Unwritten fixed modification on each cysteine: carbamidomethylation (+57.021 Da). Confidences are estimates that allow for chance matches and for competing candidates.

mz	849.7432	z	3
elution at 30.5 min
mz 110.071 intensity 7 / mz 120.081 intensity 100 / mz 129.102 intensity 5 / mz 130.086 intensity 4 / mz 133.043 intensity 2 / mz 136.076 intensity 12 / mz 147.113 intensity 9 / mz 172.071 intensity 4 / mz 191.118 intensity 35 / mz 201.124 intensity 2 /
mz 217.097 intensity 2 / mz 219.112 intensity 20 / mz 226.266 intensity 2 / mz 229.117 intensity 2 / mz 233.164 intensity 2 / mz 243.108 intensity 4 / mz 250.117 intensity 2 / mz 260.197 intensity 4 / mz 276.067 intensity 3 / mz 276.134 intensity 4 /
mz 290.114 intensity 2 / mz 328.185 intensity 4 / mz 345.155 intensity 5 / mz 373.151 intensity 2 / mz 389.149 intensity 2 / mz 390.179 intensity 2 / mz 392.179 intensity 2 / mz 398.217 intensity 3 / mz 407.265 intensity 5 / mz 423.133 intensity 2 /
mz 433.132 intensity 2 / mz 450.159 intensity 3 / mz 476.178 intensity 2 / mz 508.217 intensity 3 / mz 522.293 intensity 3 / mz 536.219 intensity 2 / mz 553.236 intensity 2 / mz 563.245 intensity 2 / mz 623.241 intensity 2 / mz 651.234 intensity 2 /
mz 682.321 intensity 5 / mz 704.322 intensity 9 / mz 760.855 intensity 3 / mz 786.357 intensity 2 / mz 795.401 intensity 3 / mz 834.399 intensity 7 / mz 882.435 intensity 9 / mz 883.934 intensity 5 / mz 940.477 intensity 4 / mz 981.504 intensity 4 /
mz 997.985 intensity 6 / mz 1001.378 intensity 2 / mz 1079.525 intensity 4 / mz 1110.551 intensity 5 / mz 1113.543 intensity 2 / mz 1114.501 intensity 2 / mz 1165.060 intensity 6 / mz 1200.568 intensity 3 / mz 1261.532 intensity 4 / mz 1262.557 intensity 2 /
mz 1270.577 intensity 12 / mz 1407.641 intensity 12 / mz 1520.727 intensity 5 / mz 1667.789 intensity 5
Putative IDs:
- FAGNYDLVFLHCEVSLCDFIK - 99%
Elemental formula: C117H171N27O33S2
Theoretical neutral mass: 2546.1974 Da
Precursor mass error: +4.1 ppm
Share of listed intensity explained: 91%
Cleavages seen: 20 of 20
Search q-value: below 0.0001
Annotation: y1 at 147.113; y2 at 260.197; y3 at 407.265; y4 at 522.293; y5 at 682.321; y6 at 795.401; y7 at 882.435; y8 at 981.504; y9 at 1110.551; y10 at 1270.577; y11 at 1407.641; y11++ at 704.322; y12 at 1520.727; y12++ at 760.855; y13 at 1667.789; y13++ at 834.399; y14++ at 883.934; y15++ at 940.477; y16++ at 997.985; y17++ at 1079.525; y19++ at 1165.060; y20++ at 1200.568; b2 at 219.112; b3 at 276.134; b4 at 390.179; b5 at 553.236; y1-H2O at 129.102; y1-NH3 at 130.086; b4-NH3 at 373.151; b5-NH3 at 536.219; b6-NH3 at 651.234; a2 at 191.118; int. GN at 172.071; int. SL at 201.124; int. DL at 229.117; int. AGN at 243.108; int. CD at 276.067; int. DLV at 328.185; int. CEV at 389.149; int. YDL at 392.179; int. FLH at 398.217; int. CDF at 423.133; int. GNYD at 450.159; int. CEVS at 476.178; imm. H at 110.071; imm. F at 120.081; imm. C(cam) at 133.043; imm. Y at 136.076

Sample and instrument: The digestion used trypsin. Instrument = Orbitrap Exploris 480.